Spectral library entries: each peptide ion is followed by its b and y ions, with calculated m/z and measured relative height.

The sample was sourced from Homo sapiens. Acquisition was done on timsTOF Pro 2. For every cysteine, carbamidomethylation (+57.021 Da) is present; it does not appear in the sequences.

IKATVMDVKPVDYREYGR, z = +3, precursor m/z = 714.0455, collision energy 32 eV
[949.975,100] (y16 2+)
[914.457,65] (y15 2+)
[814.398,60] (y13 2+)
[958.438,47] (y7)
[422.209,38] (y6 2+)
[641.831,36] (y10 2+)
[863.933,36] (y14 2+)
[759.407,34] (b7)
[843.411,31] (y6)
[395.204,30] (y3)
[577.783,30] (y9 2+)
[242.186,29] (b2)
[513.340,28] (b5)
[748.878,25] (y12 2+)
[414.271,24] (b4)
[691.365,16] (y11 2+)
[1014.023,14] (y17 2+)
[858.475,13] (b8)
[873.466,9] (b15 2+)
[1297.718,8] (b12)
[1154.559,8] (y9)
[1282.654,4] (y10)

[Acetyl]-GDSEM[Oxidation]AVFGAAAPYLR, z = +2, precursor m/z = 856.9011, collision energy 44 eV
[818.452,100] (y8)
[649.213,52] (b6)
[578.176,50] (b5)
[548.319,49] (y4)
[965.520,44] (y9)
[748.282,41] (b7)
[431.141,38] (b4)
[761.430,36] (y7)
[619.356,34] (y5)
[690.393,33] (y6)
[302.098,21] (b3)
[895.350,21] (b8)
[952.372,19] (b9)
[1135.626,19] (y11)
[1064.589,17] (y10)
[288.203,15] (y2)
[451.266,14] (y3)
[1023.409,14] (b10)
[1411.704,5] (y13)

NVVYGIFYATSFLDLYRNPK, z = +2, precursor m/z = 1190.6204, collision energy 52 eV
[533.272,100] (b5)
[790.457,79] (y6)
[905.484,73] (y7)
[313.187,68] (b3)
[646.356,53] (b6)
[476.250,46] (b4)
[956.488,39] (b8)
[793.424,34] (b7)
[1018.568,26] (y8)
[677.373,12] (y5)
[1165.636,9] (y9)

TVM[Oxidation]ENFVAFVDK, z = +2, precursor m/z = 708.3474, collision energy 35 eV
[508.277,100] (y4)
[678.382,86] (y6)
[908.418,82] (b8)
[579.314,63] (y5)
[1068.536,53] (y9)
[1215.571,41] (y10)
[939.493,30] (y8)

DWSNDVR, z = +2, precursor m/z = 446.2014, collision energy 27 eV
[590.289,100] (y5)
[274.187,36] (y2)
[503.257,21] (y4)
[503.188,9] (b4)
[389.214,7] (y3)
[776.369,7] (y6)
[302.114,5] (b2)

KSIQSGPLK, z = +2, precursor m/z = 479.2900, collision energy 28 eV
[601.330,100] (b6)
[829.478,61] (y8)
[501.303,48] (y5)
[742.446,38] (y7)
[260.197,35] (y2)
[414.271,28] (y4)
[629.362,28] (y6)
[698.383,22] (b7)
[329.218,17] (b3)
[357.250,17] (y3)
[457.277,17] (b4)
[811.467,10] (b8)

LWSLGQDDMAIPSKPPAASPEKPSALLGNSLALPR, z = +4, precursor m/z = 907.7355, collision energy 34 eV
[272.172,100] (y2)
[654.885,87] (y13 2+)
[1199.676,80] (y24 2+)
[387.203,64] (b3)
[685.367,63] (b6)
[827.473,62] (y8)
[300.171,61] (b2)
[1043.586,42] (y21 2+)
[915.421,38] (b8)
[1230.582,31] (b11)

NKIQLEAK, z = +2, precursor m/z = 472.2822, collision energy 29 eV
[701.419,100] (y6)
[588.335,54] (y5)
[356.229,45] (b3)
[484.288,44] (b4)
[347.193,41] (y3)
[243.145,36] (b2)
[726.414,34] (b6)
[829.514,32] (y7)
[218.150,30] (y2)
[597.372,19] (b5)
[460.277,14] (y4)

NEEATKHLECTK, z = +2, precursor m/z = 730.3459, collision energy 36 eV
[673.315,100] (b6)
[787.377,91] (y6)
[1087.556,71] (y9)
[915.472,68] (y7)
[408.191,62] (y3)
[1016.519,57] (y8)
[545.220,55] (b5)
[444.173,53] (b4)
[1216.599,53] (y10)
[1212.531,46] (b10)
[537.234,45] (y4)
[1313.579,43] (b11)
[1052.501,42] (b9)
[650.318,36] (y5)
[810.374,33] (b7)
[373.135,22] (b3)
[923.458,22] (b8)

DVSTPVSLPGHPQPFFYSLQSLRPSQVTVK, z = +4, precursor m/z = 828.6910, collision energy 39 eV
[876.986,100] (y15 2+)
[403.182,79] (b4)
[678.404,69] (y12 2+)
[1063.076,63] (y18 2+)
[1357.227,53] (y24 2+)
[1111.602,51] (y19 2+)
[658.336,48] (b13 2+)
[1257.169,45] (y22 2+)
[803.452,40] (y14 2+)
[302.135,35] (b3)
[950.520,30] (y16 2+)
[999.046,30] (y17 2+)
[758.441,24] (y7)
[914.542,18] (y8)

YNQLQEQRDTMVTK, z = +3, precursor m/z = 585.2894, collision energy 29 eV
[618.306,100] (y10 2+)
[554.277,73] (y9 2+)
[738.877,53] (y12 2+)
[795.899,36] (y13 2+)
[776.357,35] (b6)
[579.317,30] (y5)
[674.848,21] (y11 2+)

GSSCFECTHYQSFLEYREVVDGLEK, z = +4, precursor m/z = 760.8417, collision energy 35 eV
[725.383,100] (y12 2+)
[798.917,95] (y13 2+)
[1107.047,83] (y18 2+)
[842.433,71] (y14 2+)
[1056.523,65] (y17 2+)
[604.320,61] (y10 2+)
[1066.372,55] (b9)
[561.288,54] (y5)
[668.234,54] (b6)
[446.261,51] (y4)
[906.462,48] (y15 2+)
[987.994,46] (y16 2+)
[660.356,45] (y6)
[392.123,43] (b4)
[1325.118,42] (y21 2+)
[1229.435,28] (b10)